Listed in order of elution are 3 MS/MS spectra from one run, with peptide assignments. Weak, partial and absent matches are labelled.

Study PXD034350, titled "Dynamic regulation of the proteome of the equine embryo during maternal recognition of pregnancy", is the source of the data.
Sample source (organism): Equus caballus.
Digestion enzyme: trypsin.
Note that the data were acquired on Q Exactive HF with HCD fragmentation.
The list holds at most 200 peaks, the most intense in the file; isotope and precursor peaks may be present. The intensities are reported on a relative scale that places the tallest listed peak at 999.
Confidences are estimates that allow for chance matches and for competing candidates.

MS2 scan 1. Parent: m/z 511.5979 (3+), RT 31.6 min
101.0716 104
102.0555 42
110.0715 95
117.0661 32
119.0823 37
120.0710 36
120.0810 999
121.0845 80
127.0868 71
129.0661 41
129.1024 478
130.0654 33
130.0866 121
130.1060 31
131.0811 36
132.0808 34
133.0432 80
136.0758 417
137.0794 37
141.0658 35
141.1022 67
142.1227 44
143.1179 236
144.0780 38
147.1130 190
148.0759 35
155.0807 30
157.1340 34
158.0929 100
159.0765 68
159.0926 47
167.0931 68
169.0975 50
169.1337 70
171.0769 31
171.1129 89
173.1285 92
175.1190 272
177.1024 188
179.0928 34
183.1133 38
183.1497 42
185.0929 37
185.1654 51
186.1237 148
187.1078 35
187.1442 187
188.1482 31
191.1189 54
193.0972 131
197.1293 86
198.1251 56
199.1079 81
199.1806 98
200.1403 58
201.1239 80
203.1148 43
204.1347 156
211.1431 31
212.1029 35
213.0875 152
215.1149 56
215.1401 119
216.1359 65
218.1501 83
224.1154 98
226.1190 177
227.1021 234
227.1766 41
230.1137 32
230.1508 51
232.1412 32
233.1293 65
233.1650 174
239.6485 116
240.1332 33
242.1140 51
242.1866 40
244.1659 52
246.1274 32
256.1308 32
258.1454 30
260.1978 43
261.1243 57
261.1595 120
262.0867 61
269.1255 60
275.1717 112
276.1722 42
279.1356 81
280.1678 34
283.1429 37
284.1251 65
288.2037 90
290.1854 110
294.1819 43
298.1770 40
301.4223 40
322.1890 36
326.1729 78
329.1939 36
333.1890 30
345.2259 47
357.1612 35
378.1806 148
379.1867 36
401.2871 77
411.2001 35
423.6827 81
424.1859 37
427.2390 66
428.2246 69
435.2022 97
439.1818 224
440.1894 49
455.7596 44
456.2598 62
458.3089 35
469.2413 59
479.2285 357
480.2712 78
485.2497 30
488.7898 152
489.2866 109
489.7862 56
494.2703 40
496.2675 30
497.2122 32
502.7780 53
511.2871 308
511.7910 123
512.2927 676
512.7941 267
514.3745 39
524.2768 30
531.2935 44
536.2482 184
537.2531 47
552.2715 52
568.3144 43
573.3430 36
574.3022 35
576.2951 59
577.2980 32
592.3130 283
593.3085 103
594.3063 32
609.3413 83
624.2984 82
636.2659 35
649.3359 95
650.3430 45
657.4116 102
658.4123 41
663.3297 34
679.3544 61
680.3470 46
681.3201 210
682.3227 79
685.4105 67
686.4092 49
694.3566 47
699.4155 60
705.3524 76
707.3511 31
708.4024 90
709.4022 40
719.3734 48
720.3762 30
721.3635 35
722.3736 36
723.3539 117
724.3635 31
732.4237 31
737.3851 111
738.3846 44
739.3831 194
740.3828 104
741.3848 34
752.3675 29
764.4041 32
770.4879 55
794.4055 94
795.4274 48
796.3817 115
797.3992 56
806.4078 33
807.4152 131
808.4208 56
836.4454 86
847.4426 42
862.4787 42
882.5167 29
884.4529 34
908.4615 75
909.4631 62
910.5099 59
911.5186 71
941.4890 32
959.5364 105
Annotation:
y1: 147.1130
y2: 218.1501
y3: 378.1806
y4: 479.2285
y5: 592.3130
y6: 739.3831
b2: 186.1237
b4: 469.2413
b6: 681.3201
b7: 794.4055
y1-H2O: 129.1024
y1-NH3: 130.0866
y2-H2O: 200.1403
y2-NH3: 201.1239
y5-H2O: 574.3022
b2-NH3: 169.0975
b4-H2O^2: 226.1190
internal PDI: 326.1729
imm. F: 120.0810
imm. C(cam): 133.0432
imm. F 13C: 121.0845
y1-H2O 13C: 130.1060
y3 13C: 379.1867
b6 13C: 682.3227
y6 13C: 740.3828
y6 13C2: 741.3848
Assignment: GKPE(+57.02)PDIFLTC(+57.02)AK
Estimated confidence: low, 50%
Could also be: (+57.02)-GKPEPDIFLTC(+57.02)AK [very low, 20%]; GKPEPD(+57.02)IFLTC(+57.02)AK [very low, 5%]
The peaks do not settle the modification site.

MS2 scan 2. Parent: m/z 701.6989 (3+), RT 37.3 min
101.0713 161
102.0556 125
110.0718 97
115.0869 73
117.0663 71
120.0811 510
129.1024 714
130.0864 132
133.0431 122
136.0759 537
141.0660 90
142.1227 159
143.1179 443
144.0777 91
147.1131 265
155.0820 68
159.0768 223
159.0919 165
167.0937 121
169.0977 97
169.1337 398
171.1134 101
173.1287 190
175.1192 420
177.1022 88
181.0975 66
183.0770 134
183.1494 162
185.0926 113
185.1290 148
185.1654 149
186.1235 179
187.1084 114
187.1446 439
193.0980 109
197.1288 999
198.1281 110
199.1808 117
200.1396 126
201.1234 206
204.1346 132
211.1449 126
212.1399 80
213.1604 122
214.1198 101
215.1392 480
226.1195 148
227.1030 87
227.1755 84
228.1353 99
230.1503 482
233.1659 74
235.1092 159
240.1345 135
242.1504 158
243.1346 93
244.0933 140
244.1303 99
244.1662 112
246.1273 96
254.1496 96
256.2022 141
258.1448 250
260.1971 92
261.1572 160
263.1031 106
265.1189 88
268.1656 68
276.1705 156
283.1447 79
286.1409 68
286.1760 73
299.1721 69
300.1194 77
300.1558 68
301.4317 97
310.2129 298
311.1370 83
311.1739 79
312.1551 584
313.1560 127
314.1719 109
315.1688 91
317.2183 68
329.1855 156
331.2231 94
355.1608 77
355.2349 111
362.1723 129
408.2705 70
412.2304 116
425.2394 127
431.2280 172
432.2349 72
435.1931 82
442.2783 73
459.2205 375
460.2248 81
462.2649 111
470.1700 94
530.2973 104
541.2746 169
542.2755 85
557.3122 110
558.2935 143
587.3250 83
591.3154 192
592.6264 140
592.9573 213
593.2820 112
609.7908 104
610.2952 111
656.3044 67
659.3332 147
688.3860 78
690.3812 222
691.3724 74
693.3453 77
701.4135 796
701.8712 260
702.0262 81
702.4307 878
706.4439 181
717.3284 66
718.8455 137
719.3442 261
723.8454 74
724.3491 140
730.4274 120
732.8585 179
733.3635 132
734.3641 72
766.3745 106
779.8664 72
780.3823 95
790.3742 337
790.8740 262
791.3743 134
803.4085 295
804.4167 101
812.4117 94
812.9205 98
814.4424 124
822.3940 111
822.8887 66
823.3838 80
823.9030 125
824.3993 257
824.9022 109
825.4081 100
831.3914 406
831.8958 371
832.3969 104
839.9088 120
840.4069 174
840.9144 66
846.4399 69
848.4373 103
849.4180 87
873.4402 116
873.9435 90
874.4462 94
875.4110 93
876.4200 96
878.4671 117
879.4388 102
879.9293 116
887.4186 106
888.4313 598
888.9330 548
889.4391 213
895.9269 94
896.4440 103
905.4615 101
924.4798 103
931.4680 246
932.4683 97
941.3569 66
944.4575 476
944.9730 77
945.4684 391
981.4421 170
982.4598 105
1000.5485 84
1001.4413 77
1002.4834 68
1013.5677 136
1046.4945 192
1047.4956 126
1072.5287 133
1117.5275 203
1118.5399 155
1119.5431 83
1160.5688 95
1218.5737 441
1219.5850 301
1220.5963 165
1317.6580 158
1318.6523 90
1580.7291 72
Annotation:
y1: 147.1131
y3: 412.2304
y4: 541.2746
y5: 656.3044
y7: 931.4680
y8: 1046.4945
y9: 1117.5275
y10: 1218.5737
y10^2: 609.7908
y11: 1317.6580
y11^2: 659.3332
y12^2: 732.8585
y13^2: 790.3742
y14^2: 839.9088
y15^2: 888.4313
y15^3: 592.6264
y16^2: 944.9730
b2: 215.1392
b15^2: 846.4399
y1-H2O: 129.1024
y1-NH3: 130.0864
y2-H2O: 200.1396
y2-NH3: 201.1234
y12-H2O^2: 723.8454
y12-NH3^2: 724.3491
y14-NH3^2: 831.3914
y15-H2O^2: 879.4388
y15-NH3^2: 879.9293
b2-H2O: 197.1288
b3-H2O: 310.2129
a2: 187.1446
internal PVD: 312.1551
internal ADK: 315.1688
internal VDF: 362.1723
internal LPVD: 425.2394
internal PVDFV: 558.2935
imm. E: 102.0556
imm. H: 110.0718
imm. F: 120.0811
internal PVD 13C: 313.1560
y4 13C: 542.2755
y15^3 13C: 592.9573
y10^2 13C: 610.2952
y12^2 13C: 733.3635
y13^2 13C: 790.8740
y13^2 13C2: 791.3743
y14-NH3^2 13C: 831.8958
y14-NH3^2 13C2: 832.3969
y14^2 13C: 840.4069
y14^2 13C2: 840.9144
y15^2 13C: 888.9330
y15^2 13C2: 889.4391
y7 13C: 932.4683
y8 13C: 1047.4956
y9 13C: 1118.5399
y9 13C2: 1119.5431
y10 13C: 1219.5850
y10 13C2: 1220.5963
y11 13C: 1318.6523
Assignment: ITLPVDFVTADKFDEH(+57.02)AK
Estimated confidence: moderate, 70%

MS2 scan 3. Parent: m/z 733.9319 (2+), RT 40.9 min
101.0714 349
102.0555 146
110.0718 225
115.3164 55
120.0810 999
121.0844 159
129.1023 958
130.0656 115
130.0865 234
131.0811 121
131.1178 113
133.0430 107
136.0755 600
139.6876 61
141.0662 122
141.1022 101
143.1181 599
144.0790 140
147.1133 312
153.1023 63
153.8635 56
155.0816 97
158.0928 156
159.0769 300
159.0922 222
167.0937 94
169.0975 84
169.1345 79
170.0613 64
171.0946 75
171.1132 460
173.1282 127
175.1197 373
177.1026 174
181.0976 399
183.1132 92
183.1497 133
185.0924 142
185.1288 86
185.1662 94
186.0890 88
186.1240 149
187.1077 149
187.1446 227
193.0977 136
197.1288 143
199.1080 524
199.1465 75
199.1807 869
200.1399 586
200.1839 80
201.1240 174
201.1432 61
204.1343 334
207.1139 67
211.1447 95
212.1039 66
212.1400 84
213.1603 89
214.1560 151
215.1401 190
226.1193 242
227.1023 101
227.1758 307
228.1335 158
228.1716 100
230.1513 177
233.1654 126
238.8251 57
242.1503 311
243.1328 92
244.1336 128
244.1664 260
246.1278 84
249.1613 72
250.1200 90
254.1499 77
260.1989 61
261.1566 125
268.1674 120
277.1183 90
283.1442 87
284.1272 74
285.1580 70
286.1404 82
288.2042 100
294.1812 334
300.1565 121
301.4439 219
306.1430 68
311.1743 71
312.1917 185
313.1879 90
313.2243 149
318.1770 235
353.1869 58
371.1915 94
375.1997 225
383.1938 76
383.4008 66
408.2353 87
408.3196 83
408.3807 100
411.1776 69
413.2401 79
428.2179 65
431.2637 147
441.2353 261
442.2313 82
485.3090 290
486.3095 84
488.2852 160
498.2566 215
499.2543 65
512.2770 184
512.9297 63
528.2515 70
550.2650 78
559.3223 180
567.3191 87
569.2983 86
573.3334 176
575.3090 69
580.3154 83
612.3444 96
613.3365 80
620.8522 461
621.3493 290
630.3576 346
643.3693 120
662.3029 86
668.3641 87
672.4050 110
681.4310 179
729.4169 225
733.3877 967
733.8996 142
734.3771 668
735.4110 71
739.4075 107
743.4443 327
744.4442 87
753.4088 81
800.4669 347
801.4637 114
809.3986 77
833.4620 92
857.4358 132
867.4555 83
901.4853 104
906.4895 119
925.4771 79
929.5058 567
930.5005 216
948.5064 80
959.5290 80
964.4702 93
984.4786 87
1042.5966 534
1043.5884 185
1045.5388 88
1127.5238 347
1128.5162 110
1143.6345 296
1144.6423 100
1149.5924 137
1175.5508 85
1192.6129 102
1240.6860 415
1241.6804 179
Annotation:
y1: 204.1343
y2: 318.1770
y3: 375.1997
y4: 488.2852
y5: 559.3223
y6: 630.3576
y7: 729.4169
y8: 800.4669
y9: 929.5058
y10: 1042.5966
y11: 1143.6345
y12: 1240.6860
y12^2: 620.8522
b2: 227.1758
y1-H2O: 186.1240
y1-NH3: 187.1077
y6-NH3: 613.3365
y12-NH3^2: 612.3444
a2: 199.1807
internal AVA: 242.1503
internal LGN: 285.1580
internal LPT-H2O: 294.1812
internal EAV: 300.1565
internal LPT: 312.1917
internal AVAA: 313.1879
internal EAVA: 371.1915
internal LEAV: 413.2401
internal PTLE: 441.2353
imm. E: 102.0555
a2 13C: 200.1839
y12^2 13C: 621.3493
y8 13C: 801.4637
y11 13C: 1144.6423
y12 13C: 1241.6804
Assignment: ILPTLEAVAALGNK(+57.02)
Estimated confidence: very low, 15%
Could also be: ILPTLE(+57.02)AVAALGNK [very low, 15%]
The peaks do not settle the modification site.